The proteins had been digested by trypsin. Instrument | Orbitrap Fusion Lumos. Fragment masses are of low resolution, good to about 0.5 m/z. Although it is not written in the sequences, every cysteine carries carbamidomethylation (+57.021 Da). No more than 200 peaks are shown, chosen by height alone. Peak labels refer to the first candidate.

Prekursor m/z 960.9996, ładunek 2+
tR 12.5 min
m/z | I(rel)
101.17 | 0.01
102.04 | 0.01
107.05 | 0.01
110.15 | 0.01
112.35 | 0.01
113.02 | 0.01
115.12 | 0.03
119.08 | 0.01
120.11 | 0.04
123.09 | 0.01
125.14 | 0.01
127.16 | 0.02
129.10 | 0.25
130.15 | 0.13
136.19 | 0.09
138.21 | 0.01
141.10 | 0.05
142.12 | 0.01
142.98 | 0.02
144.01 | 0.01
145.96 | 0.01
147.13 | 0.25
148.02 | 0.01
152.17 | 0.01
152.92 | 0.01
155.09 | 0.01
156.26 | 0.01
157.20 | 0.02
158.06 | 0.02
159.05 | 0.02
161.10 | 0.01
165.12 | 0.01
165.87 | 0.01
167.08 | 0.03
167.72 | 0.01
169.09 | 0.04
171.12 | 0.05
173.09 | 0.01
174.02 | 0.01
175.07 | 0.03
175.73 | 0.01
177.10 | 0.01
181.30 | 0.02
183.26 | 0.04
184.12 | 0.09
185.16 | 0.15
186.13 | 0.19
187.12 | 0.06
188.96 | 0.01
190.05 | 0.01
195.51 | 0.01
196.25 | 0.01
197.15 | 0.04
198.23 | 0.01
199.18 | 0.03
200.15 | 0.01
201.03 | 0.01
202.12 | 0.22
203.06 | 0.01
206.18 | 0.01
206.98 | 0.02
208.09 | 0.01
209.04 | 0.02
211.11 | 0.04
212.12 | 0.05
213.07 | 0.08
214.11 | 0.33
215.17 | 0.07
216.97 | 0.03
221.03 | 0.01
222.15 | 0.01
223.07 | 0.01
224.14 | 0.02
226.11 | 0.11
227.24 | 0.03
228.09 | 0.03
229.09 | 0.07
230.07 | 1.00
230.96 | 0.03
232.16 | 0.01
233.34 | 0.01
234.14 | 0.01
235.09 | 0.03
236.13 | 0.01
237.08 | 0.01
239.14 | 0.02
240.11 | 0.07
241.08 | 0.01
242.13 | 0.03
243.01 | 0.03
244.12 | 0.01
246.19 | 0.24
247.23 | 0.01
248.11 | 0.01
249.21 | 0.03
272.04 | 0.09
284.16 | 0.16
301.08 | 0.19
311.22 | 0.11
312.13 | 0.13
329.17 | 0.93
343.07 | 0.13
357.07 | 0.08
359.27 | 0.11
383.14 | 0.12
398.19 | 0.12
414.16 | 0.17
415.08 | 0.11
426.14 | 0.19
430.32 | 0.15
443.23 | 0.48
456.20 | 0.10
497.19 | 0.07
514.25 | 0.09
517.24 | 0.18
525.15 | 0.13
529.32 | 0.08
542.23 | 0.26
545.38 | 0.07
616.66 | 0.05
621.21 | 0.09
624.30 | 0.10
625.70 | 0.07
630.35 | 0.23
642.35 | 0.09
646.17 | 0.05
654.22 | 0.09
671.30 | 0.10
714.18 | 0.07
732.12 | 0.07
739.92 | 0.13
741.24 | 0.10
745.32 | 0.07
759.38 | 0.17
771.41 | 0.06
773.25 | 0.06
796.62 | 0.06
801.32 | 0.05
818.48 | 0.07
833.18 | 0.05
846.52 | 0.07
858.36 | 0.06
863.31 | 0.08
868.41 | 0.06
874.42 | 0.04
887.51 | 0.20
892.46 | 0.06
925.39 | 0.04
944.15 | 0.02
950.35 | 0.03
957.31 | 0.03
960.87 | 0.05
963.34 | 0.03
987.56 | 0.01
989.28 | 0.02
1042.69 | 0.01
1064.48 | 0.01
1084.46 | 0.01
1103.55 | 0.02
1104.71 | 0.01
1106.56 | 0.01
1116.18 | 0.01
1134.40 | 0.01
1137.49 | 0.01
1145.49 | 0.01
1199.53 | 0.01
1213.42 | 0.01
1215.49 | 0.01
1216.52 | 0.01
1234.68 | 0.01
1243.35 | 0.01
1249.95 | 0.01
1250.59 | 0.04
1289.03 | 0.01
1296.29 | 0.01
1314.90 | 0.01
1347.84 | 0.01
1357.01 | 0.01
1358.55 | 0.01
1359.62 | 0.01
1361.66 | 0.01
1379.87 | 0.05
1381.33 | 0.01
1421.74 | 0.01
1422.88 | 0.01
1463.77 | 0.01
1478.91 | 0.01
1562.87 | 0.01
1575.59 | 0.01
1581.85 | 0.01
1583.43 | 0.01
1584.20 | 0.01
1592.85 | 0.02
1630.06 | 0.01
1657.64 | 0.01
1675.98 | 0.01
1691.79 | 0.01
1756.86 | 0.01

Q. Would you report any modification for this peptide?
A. No, there is none to report.

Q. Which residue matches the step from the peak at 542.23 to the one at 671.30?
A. Taking the difference yields 129.07, in agreement with glutamate (E), residue mass 129.04.

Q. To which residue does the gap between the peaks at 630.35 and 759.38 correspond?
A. The separation is 129.03, consistent with glutamate (E) at residue mass 129.04.

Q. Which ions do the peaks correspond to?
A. 147.13: y1 +K; 246.19: y2 +V; 359.27: y3 +L; 430.32: y4 +A; 517.24: y5 +S; 630.35: y6 +L; 759.38: y7 +E; 887.51: y8 +K; 1103.55: y10 +SE; 1379.87: y12 +EF; 739.92: y13^2+ +V; 1592.85: y14 +N; 846.52: y15^2+ +V; 230.07: b2 +ND; 329.17: b3 +V; 443.23: b4 +N; 542.23: b5 +V; 671.30: b6 +E; 818.48: b7 +F; 129.10: y1-H2O; 228.09: y2-H2O; 229.09: y2-NH3; 212.12: b2-H2O; 213.07: b2-NH3; 311.22: b3-H2O; 312.13: b3-NH3; 426.14: b4-NH3; 525.15: b5-NH3; 654.22: b6-NH3; 801.32: b7-NH3; 202.12: a2; 301.08: a3; 514.25: a5; 120.11: F immonium; 1104.71: y10 M+1

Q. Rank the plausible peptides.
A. NDVNVEFSEKELSALVK [0.99]

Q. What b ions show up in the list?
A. b2, b3, b4, b5, b6 and b7.

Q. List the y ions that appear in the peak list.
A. y1, y2, y3, y4, y5, y6, y7, y8, y10, y12, y13, y14 and y15.